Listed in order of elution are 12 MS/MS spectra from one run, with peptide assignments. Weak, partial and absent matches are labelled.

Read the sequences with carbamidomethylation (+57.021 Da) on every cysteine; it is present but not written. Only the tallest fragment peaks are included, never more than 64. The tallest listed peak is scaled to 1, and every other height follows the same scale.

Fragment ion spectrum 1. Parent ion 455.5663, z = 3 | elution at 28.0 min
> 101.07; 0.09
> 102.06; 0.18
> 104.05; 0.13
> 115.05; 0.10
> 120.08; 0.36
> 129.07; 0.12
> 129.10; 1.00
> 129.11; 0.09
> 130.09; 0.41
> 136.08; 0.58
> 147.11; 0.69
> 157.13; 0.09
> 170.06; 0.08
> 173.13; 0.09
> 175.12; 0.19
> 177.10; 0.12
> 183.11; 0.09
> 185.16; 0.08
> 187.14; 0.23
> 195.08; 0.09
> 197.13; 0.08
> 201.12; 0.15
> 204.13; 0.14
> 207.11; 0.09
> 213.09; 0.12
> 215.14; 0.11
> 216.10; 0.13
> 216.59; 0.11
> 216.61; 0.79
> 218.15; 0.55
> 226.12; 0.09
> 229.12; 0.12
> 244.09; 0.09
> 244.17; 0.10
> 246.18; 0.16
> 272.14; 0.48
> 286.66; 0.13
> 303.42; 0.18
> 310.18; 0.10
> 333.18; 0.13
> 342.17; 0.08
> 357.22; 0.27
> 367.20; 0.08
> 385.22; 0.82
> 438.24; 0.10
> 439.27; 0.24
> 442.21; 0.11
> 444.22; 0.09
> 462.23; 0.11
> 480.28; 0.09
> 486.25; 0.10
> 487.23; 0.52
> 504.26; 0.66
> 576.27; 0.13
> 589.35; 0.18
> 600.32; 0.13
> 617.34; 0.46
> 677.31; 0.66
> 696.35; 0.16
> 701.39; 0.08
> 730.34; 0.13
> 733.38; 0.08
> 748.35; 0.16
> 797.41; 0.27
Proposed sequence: KGFGNIATNEDAK, 0.99
Precursor error: +2.8 ppm | Cleavages seen: 8 of 12 | Residues the ladder does not order: K1-N5
Peak assignments: y1+ +K at 147.11, y2+ +A at 218.15, y3+ +D at 333.18, y4+ +E at 462.23, y5+ +N at 576.27, y6+ +T at 677.31, y7+ +A at 748.35, b5+ at 504.26, b6+ +I at 617.34, y1-H2O+ at 129.10, y1-NH3+ at 130.09, y2-NH3+ at 201.12, y4-H2O+ at 444.22, y7-H2O+ at 730.34, b5-H2O+ at 486.25, b5-NH3+ at 487.23, b6-NH3+ at 600.32, a6+ at 589.35, Imm-E at 102.06, Imm-F at 120.08

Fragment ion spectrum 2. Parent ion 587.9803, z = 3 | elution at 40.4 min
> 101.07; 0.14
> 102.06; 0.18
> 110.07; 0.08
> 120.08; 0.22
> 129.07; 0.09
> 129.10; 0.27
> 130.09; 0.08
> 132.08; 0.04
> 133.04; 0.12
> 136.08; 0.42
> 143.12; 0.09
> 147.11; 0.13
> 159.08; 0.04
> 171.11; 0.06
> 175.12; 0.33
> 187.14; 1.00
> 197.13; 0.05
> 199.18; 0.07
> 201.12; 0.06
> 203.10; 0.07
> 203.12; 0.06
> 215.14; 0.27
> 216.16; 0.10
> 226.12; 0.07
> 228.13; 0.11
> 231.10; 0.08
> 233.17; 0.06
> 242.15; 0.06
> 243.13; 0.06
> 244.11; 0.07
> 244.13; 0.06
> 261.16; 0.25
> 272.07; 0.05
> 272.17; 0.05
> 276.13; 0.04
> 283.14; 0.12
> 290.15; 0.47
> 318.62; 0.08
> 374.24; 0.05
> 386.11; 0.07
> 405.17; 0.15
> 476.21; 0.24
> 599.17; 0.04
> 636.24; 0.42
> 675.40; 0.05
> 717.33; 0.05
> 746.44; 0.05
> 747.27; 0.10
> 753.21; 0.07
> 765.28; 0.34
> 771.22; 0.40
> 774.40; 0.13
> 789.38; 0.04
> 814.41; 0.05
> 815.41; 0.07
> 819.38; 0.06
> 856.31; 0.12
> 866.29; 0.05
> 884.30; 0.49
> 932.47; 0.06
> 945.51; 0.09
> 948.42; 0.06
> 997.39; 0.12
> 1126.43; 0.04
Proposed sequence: TLTEEDKAQATSLINK, 0.90
Precursor error: +2.0 ppm | Cleavages seen: 6 of 15 | Residues the ladder does not order: T1-L2, T3-Q9, T11-L13
Peak assignments: y1+ +K at 147.11, y2+ +N at 261.16, y3+ +I at 374.24, y6+ +TSL at 675.40, y7+ +A at 746.44, y14++ at 774.40, b2+ +TL at 215.14, y1-H2O+ at 129.10, y1-NH3+ at 130.09, y2-NH3+ at 244.13, b2-H2O+ at 197.13, a2+ at 187.14, Imm-Q at 101.07, Imm-E at 102.06

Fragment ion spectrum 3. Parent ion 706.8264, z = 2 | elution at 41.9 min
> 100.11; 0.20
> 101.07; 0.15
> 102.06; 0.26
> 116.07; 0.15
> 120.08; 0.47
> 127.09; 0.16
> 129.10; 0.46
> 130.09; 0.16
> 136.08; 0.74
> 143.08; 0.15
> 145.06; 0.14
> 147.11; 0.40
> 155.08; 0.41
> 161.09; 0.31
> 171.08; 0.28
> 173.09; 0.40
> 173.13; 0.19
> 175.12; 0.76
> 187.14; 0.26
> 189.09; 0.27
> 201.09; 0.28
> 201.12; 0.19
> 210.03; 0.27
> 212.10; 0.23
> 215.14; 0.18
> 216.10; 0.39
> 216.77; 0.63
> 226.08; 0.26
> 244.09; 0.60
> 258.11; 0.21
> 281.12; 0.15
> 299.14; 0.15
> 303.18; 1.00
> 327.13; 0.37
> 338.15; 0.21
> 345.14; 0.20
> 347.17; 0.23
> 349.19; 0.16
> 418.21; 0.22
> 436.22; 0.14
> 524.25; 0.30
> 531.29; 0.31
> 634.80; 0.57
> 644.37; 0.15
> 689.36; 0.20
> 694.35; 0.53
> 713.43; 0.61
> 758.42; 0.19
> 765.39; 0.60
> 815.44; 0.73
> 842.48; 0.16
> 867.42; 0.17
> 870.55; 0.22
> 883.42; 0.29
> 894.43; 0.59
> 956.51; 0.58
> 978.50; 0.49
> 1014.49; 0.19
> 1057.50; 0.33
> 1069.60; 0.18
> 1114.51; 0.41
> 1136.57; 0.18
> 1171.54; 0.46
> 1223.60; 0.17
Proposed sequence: GSPGGYSHDSRHR, 0.99
Precursor error: +2.9 ppm | Cleavages seen: 6 of 12 | Residues the ladder does not order: G1-S2, S7-H12
Peak assignments: y1+ +R at 175.12, y7+ at 894.43, y8+ +Y at 1057.50, y9+ +G at 1114.51, y10+ +G at 1171.54, y11++ +P at 634.80, b2+ +GS at 145.06, b4+ +PG at 299.14, b4-H2O+ at 281.12, b5-H2O+ at 338.15, int PGG at 212.10, Imm-Y at 136.08

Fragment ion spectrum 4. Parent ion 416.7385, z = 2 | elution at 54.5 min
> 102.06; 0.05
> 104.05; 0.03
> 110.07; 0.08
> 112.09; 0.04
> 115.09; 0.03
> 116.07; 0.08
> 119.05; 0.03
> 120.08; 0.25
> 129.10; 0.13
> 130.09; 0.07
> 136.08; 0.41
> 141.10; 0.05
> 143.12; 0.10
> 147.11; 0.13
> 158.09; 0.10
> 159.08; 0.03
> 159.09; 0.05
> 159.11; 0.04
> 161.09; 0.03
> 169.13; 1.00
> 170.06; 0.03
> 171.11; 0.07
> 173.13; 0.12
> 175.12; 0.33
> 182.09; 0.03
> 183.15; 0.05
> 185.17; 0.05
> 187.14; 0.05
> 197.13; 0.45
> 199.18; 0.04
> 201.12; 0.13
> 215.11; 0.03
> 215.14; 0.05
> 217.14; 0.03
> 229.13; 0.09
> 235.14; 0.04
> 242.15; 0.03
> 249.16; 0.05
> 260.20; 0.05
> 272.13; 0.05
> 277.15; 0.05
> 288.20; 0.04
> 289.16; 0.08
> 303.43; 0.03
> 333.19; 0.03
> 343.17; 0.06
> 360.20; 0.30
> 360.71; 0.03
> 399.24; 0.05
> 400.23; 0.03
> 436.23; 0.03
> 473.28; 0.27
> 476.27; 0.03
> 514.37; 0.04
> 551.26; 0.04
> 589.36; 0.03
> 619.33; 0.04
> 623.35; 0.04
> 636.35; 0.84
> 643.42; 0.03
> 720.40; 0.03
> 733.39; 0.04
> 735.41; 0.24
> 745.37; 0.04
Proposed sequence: VPYIANR, 0.65; else VYPIANR, 0.10
These differ by one swap of neighbours.
Peak assignments (top candidate): y1+ +R at 175.12, y2+ +N at 289.16, y5+ +YIA at 636.35, b2+ +VP at 197.13, y1-NH3+ at 158.09, y2-NH3+ at 272.13, y3-NH3+ at 343.17, a2+ at 169.13, int YI-CO at 249.16, int YI at 277.15, Imm-R-NH3 at 112.09, Imm-Y at 136.08

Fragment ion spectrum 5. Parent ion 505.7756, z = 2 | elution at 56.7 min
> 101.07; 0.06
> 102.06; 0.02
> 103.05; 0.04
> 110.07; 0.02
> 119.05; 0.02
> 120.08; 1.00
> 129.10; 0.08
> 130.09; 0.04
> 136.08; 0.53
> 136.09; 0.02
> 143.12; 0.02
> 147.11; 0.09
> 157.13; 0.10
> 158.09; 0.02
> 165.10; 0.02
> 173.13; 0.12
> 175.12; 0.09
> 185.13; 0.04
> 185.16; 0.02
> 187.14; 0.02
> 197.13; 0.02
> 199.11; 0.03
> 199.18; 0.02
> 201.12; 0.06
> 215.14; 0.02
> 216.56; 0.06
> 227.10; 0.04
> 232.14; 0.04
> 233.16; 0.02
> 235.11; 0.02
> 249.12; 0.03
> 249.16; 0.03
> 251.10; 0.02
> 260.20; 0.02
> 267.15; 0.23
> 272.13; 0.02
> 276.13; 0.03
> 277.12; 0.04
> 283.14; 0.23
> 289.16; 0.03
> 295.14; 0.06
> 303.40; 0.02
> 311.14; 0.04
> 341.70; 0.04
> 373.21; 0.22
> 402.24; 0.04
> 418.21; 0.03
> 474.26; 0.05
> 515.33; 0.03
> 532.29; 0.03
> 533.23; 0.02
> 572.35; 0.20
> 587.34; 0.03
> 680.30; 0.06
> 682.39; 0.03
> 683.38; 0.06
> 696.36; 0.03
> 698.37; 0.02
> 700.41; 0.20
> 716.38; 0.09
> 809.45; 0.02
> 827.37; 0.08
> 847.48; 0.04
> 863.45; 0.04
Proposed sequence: YFQGLLNR, 0.99
Precursor error: +2.1 ppm | Cleavages seen: 7 of 7 | Residues the ladder does not order: none
Peak assignments: y1+ +R at 175.12, y2+ +N at 289.16, y3+ +L at 402.24, y4+ +L at 515.33, y5+ +G at 572.35, y6+ +Q at 700.41, y7+ +F at 847.48, b2+ +YF at 311.14, y1-NH3+ at 158.09, y2-NH3+ at 272.13, y6-NH3+ at 683.38, a2+ at 283.14, int FQ at 276.13, Imm-Q at 101.07, Imm-F at 120.08, Imm-Y at 136.08
Probable second peptide in the scan: FFEITPEK/2 at m/z 505.76, with y1+ at 147.11, b2+ at 295.14, y3+ at 373.21, y4+ at 474.26, y5+ at 587.34, y6+ at 716.38, y7+ at 863.45

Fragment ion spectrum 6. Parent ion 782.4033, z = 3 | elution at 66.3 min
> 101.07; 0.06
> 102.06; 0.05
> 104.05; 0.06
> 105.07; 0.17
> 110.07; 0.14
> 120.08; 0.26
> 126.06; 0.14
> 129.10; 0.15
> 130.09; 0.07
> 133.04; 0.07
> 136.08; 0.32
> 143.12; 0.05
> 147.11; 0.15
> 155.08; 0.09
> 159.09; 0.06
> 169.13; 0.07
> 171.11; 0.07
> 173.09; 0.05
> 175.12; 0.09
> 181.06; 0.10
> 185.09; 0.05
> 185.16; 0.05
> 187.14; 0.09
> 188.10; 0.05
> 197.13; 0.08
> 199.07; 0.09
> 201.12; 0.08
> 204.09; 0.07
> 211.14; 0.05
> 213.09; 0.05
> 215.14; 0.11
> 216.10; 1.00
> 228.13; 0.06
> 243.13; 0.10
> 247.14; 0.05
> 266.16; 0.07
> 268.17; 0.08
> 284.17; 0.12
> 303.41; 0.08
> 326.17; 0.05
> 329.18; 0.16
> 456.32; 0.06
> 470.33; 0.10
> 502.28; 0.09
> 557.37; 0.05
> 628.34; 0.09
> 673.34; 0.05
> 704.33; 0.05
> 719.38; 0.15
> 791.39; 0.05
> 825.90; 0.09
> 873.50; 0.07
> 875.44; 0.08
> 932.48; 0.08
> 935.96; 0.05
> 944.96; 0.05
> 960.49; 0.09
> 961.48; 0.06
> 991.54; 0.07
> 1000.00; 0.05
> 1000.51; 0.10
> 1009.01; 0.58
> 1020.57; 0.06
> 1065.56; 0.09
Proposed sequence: SQLPGIVAGGRDDLYVSDAFHK, 0.90
Precursor error: +2.9 ppm | Cleavages seen: 9 of 21 | Residues the ladder does not order: S1-Q2, G5-I6, A8-V16, S17-D18, A19-F20
Peak assignments: y1+ +K at 147.11, y2+ +H at 284.17, y4+ +AF at 502.28, y6+ +SD at 704.33, y15++ at 825.90, y16++ +V at 875.44, y18++ +GI at 960.49, y19++ +P at 1009.01, y20++ +L at 1065.56, b2+ +SQ at 216.10, b3+ +L at 329.18, y1-H2O+ at 129.10, y1-NH3+ at 130.09, y2-H2O+ at 266.16, y4-NH3++ at 243.13, y19-H2O++ at 1000.00, y19-NH3++ at 1000.51, b2-NH3+ at 199.07, a2+ at 188.10, int GI-CO at 143.12, int PG at 155.08, int GI at 171.11, int LP at 211.14, int VAG at 228.13, int LPG at 268.17, Imm-Q at 101.07, Imm-H at 110.07, Imm-F at 120.08, Imm-Y at 136.08

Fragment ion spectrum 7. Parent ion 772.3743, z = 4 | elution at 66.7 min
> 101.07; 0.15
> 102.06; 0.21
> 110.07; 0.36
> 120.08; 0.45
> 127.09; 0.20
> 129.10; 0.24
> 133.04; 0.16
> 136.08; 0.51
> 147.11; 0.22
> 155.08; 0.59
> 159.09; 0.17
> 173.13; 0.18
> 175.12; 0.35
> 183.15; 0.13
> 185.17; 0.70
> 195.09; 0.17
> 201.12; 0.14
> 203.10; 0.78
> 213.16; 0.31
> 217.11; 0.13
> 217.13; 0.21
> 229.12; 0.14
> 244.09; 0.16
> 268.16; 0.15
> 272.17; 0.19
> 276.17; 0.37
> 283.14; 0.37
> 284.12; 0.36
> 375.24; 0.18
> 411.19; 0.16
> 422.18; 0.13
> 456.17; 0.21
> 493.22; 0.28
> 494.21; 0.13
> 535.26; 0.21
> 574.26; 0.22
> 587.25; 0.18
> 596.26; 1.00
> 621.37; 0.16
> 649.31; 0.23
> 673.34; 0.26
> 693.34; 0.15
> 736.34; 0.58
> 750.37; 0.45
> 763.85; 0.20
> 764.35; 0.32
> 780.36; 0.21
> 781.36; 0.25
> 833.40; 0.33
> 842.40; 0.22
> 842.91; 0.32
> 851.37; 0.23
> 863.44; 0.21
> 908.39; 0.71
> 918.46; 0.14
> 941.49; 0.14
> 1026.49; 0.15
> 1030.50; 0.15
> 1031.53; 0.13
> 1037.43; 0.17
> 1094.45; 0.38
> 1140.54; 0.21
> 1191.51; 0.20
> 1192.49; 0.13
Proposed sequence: VLPGQQYVYVLHANEPSPGEGDSNCVTR, 0.90
Precursor error: +3.8 ppm | Cleavages seen: 12 of 27 | Residues the ladder does not order: V1-L2, P3-S17
Peak assignments: y1+ +R at 175.12, y2+ +T at 276.17, y3+ +V at 375.24, y4+ +C at 535.26, y5+ +N at 649.31, y6+ +S at 736.34, y7+ +D at 851.37, y8+ +G at 908.39, y9+ +E at 1037.43, y10+ +G at 1094.45, y11+ +P at 1191.51, y11++ at 596.26, b2+ +VL at 213.16, y11-H2O++ at 587.25, b9-NH3+ at 1031.53, a2+ at 185.17, int GEG at 244.09, int PGQ at 283.14, int PGE at 284.12, int PGEGD at 456.17, int PGQQY at 574.26, Imm-Q at 101.07, Imm-E at 102.06, Imm-H at 110.07, Imm-C(cam) at 133.04, Imm-Y at 136.08
Probable second peptide in the scan: GPIMLDEVECTGTESSLASCR/3 at m/z 771.35, with b2+ at 155.08, b3+ at 268.16, y4+ at 493.22, y6+ at 693.34, y7+ at 780.36

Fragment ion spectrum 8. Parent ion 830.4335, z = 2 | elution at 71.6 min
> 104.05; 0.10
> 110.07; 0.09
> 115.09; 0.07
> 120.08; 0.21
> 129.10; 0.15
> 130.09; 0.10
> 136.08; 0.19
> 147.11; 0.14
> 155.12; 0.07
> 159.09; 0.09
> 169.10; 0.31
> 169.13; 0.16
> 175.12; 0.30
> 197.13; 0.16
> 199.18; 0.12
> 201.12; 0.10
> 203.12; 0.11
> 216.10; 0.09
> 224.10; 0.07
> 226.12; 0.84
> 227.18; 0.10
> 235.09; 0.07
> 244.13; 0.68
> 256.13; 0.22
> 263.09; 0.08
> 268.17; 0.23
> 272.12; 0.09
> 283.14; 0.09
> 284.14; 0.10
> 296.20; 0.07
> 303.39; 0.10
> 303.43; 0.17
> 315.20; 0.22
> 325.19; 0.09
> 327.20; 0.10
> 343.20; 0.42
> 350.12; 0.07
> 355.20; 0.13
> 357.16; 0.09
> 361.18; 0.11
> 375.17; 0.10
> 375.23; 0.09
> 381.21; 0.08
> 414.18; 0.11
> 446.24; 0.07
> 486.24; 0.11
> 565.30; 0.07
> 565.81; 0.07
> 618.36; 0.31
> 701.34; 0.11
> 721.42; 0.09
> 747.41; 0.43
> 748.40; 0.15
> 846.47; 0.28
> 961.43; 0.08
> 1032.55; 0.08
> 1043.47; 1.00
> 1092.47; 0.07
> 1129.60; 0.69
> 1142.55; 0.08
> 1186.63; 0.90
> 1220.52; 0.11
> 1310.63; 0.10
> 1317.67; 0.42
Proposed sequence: GSVVMGPWVEGSVVTR, 0.99
Precursor error: +4.5 ppm | Cleavages seen: 10 of 15 | Residues the ladder does not order: G1-V3, G11-V13, V14-T15
Peak assignments: y1+ +R at 175.12, y3+ +VT at 375.23, y6+ +GSV at 618.36, y7+ +E at 747.41, y8+ +V at 846.47, y9+ +W at 1032.55, y10+ +P at 1129.60, y10++ at 565.30, y11+ +G at 1186.63, y12+ +M at 1317.67, b3+ +GSV at 244.13, b4+ +V at 343.20, b3-H2O+ at 226.12, b4-H2O+ at 325.19, a4+ at 315.20, int VT at 201.12, int PW at 284.14, Imm-M at 104.05, Imm-W at 159.09, y10++ isotope at 565.81

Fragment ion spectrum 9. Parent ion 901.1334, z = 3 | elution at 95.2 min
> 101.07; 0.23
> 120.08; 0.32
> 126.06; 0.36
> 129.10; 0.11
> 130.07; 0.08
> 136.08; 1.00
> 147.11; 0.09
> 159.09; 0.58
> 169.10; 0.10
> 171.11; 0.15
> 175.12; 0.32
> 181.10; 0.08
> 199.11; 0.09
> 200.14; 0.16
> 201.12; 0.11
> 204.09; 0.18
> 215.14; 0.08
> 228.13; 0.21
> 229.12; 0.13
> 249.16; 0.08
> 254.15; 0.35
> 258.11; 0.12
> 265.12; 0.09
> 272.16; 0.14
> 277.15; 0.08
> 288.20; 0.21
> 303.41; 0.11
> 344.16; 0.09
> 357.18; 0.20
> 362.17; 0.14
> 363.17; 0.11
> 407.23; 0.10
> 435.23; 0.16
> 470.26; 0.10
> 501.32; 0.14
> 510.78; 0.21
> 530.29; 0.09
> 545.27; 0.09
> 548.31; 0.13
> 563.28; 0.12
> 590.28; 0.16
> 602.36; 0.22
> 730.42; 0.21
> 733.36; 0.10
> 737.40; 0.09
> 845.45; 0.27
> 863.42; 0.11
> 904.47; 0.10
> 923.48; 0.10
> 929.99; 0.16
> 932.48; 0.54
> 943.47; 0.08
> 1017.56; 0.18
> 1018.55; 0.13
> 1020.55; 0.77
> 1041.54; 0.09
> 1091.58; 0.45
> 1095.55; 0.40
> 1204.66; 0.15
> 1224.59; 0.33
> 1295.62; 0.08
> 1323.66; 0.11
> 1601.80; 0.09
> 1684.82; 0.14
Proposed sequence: GTLYIVEQIPTYVEYSDQTNVLR, 0.99
Precursor error: +5.1 ppm | Cleavages seen: 15 of 22 | Residues the ladder does not order: G1-L3, V6-Q8, P10-Y12, N20-V21
Peak assignments: y1+ +R at 175.12, y2+ +L at 288.20, y4+ +NV at 501.32, y5+ +T at 602.36, y6+ +Q at 730.42, y7+ +D at 845.45, y8+ +S at 932.48, y9+ +Y at 1095.55, y10+ +E at 1224.59, y11+ +V at 1323.66, y14+ +PTY at 1684.82, b3+ +GTL at 272.16, b4+ +Y at 435.23, b5+ +I at 548.31, b8+ +VEQ at 904.47, b9+ +I at 1017.56, b3-H2O+ at 254.15, b5-H2O+ at 530.29, a4+ at 407.23, int PT-CO at 171.11, int PT-H2O at 181.10, int PT at 199.11, int VE-CO at 201.12, int TL at 215.14, int VE at 229.12, int LY-CO at 249.16, int EQ at 258.11, int TY at 265.12, int LY at 277.15, int QTN at 344.16, int VEQ at 357.18, int PTY at 362.17, int IVEQ at 470.26, int PTYVE at 590.28, Imm-Q at 101.07, Imm-Y at 136.08

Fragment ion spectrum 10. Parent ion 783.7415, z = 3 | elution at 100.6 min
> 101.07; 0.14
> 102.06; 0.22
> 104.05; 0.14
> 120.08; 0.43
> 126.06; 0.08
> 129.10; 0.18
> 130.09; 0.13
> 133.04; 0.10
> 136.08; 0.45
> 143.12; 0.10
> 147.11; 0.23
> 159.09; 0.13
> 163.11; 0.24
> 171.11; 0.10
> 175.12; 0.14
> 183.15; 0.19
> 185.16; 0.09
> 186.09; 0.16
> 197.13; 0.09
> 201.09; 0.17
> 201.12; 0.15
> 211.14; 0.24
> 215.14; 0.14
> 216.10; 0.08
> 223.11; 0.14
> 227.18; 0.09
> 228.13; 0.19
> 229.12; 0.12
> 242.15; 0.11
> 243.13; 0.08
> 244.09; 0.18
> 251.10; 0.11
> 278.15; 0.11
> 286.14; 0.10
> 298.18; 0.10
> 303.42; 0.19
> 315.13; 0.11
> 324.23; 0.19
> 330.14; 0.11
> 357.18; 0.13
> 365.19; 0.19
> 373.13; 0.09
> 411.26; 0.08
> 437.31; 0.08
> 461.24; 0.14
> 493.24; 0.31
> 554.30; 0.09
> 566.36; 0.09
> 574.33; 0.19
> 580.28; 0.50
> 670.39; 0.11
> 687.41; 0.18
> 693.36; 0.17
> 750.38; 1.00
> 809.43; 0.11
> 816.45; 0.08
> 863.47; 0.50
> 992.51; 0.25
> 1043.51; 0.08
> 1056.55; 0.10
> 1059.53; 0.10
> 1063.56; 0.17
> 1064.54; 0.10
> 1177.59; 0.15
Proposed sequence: YSPLLLENELNAELGLSGASMK, 0.99
Precursor error: +4.0 ppm | Cleavages seen: 16 of 21 | Residues the ladder does not order: Y1-S2, P3-L4, N8-E9, N11-A12, G18-A19
Peak assignments: y1+ +K at 147.11, y2+ +M at 278.15, y3+ +S at 365.19, y5+ +GA at 493.24, y6+ +S at 580.28, y7+ +L at 693.36, y8+ +G at 750.38, y9+ +L at 863.47, y10+ +E at 992.51, y12+ +NA at 1177.59, b2+ +YS at 251.10, b4+ +PL at 461.24, b5+ +L at 574.33, b6+ +L at 687.41, b7+ +E at 816.45, b9+ +NE at 1059.53, y1-H2O+ at 129.10, y1-NH3+ at 130.09, b3-H2O+ at 330.14, a2+ at 223.11, int LG-CO at 143.12, int LG at 171.11, int PL-CO at 183.15, int NA at 186.09, int AE at 201.09, int LS at 201.12, int PL at 211.14, int LE-CO at 215.14, int SGA at 216.10, int LL at 227.18, int LN at 228.13, int LE at 243.13, int EN at 244.09, int SPL at 298.18, int NAE at 315.13, int PLL at 324.23, int LEN at 357.18, int ENE at 373.13, int SPLL at 411.26, int PLLL at 437.31, int PLLLE at 566.36, Imm-E at 102.06, Imm-M at 104.05, Imm-Y at 136.08

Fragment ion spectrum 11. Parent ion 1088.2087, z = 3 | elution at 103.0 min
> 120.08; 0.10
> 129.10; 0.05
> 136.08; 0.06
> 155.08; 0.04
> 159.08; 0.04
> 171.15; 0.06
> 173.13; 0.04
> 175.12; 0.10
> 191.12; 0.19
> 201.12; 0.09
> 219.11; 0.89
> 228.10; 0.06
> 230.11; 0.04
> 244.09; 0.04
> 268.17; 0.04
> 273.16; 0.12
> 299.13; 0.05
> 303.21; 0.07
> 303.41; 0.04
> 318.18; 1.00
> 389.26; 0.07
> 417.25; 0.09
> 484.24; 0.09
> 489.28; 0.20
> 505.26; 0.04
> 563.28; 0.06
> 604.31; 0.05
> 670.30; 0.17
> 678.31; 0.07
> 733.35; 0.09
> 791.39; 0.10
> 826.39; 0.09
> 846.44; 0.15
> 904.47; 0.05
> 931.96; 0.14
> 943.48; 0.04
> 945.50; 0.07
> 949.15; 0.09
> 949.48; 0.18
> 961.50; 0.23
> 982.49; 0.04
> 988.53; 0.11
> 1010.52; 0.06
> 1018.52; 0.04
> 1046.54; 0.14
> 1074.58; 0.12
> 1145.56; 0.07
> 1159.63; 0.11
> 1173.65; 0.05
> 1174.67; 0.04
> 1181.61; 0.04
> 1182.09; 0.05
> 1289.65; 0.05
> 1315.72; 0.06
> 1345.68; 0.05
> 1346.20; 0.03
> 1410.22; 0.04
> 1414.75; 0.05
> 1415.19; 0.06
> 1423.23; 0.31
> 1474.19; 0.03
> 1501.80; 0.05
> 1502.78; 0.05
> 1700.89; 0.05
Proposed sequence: GTSAQELNEGLQDLDKNFEVLGILDNSSQK, 0.90
Precursor error: +1.3 ppm | Cleavages seen: 8 of 29 | Residues the ladder does not order: G1-T2, S3-E19, N26-K30
Peak assignments: y5+ at 563.28, y6+ +D at 678.31, y7+ +L at 791.39, y8+ +I at 904.47, y9+ +G at 961.50, y10+ +L at 1074.58, y11+ +V at 1173.65, b2+ +GT at 159.08, y1-H2O+ at 129.10, y9-H2O+ at 943.48, b3-H2O+ at 228.10, b4-H2O+ at 299.13, b7-NH3+ at 670.30, Imm-F at 120.08

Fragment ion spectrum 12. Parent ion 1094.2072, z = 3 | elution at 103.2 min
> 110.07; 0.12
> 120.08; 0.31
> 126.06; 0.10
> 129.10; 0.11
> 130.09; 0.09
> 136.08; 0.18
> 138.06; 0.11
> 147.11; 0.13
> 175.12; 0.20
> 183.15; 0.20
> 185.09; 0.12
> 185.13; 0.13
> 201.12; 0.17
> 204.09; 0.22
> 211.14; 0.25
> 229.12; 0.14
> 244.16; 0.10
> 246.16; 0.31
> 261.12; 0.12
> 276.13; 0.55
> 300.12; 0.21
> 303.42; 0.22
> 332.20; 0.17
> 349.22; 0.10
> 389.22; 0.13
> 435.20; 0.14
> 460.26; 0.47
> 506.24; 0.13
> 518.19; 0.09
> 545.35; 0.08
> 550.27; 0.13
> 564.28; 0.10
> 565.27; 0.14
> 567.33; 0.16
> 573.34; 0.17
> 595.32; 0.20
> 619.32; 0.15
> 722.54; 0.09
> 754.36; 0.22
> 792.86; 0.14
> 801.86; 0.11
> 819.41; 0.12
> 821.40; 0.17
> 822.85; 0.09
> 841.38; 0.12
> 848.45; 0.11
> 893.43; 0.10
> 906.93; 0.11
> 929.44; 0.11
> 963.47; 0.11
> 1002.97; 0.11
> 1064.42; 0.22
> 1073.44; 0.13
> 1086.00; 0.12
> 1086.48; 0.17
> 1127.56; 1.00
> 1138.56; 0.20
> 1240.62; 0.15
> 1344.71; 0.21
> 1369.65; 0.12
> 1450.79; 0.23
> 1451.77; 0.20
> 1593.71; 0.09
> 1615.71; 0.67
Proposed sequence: LDPSDAM[Oxidation]FVDVIHTDSAPIIPYLGFGMSQK, 0.60
Peak assignments: y1+ +K at 147.11, y5+ at 550.27, y7+ +GF at 754.36, y10+ +PYL at 1127.56, y10++ at 564.28, y13+ +PII at 1450.79, b2+ +LD at 229.12, y1-H2O+ at 129.10, y1-NH3+ at 130.09, a2+ at 201.12, int DPS at 300.12, int PSDAM[Oxidation] at 518.19, Imm-H at 110.07, Imm-F at 120.08, Imm-Y at 136.08

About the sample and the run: Species listed for the study: Homo sapiens and Mus musculus. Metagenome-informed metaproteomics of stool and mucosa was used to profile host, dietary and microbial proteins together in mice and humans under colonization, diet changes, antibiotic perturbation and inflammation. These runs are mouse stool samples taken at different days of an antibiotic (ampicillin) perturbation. Digestion enzyme: trypsin. Fragmentation: HCD.